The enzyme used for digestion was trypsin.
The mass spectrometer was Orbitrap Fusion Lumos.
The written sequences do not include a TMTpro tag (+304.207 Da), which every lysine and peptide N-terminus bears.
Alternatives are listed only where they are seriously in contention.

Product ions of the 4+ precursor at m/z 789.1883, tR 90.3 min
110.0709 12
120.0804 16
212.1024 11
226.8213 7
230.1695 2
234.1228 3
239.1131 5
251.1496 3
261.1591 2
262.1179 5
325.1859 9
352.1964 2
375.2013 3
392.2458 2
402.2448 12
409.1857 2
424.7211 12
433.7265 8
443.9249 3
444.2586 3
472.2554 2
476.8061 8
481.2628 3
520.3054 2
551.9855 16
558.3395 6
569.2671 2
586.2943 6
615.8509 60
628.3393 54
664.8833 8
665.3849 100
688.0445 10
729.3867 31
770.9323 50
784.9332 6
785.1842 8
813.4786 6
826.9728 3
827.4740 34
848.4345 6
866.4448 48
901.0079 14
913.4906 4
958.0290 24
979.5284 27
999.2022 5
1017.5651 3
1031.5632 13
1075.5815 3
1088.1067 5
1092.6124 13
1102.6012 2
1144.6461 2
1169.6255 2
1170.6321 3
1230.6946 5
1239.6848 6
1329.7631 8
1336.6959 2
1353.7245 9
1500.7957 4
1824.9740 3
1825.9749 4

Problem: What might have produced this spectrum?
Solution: SQKYDVPNLFNFLLHTPEGGLR 99%

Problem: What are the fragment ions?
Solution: 402.2448 -> y4, 628.3393 -> y6, 729.3867 -> y7, 866.4448 -> y8, 433.7265 -> y8(2+), 979.5284 -> y9, 1092.6124 -> y10, 1239.6848 -> y11, 1353.7245 -> y12, 1500.7957 -> y13, 1824.9740 -> y16, 392.2458 -> b1, 520.3054 -> b2, 476.8061 -> b3(2+), 558.3395 -> b4(2+), 1230.6946 -> b5, 615.8509 -> b5(2+), 1329.7631 -> b6, 665.3849 -> b6(2+), 770.9323 -> b8(2+), 827.4740 -> b9(2+), 901.0079 -> b10(2+), 958.0290 -> b11(2+), 1031.5632 -> b12(2+), 1088.1067 -> b13(2+), 1144.6461 -> b14(2+), 848.4345 -> y8-H2O, 424.7211 -> y8-H2O(2+), 481.2628 -> y9-H2O(2+), 1075.5815 -> y10-NH3, 1336.6959 -> y12-NH3, 784.9332 -> p-NH3(4+), 212.1024 -> int PN, 234.1228 -> int FN-CO, 239.1131 -> int HT, 251.1496 -> int LH, 261.1591 -> int LF, 262.1179 -> int FN, 325.1859 -> int PNL, 352.1964 -> int LHT, 375.2013 -> int NLF, 409.1857 -> int FNF, 472.2554 -> int PNLF, 586.2943 -> int PNLFN, 110.0709 -> Imm-H, 120.0804 -> Imm-F, 785.1842 -> p-NH3(4+) M+1, 1825.9749 -> y16 M+1

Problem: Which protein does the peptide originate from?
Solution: Uncharacterized protein (Bd0644, Q6MQ41), residues 47 to 68.

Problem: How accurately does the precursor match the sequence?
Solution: The m/z should be 789.1890 in theory, so the error is -0.9 ppm.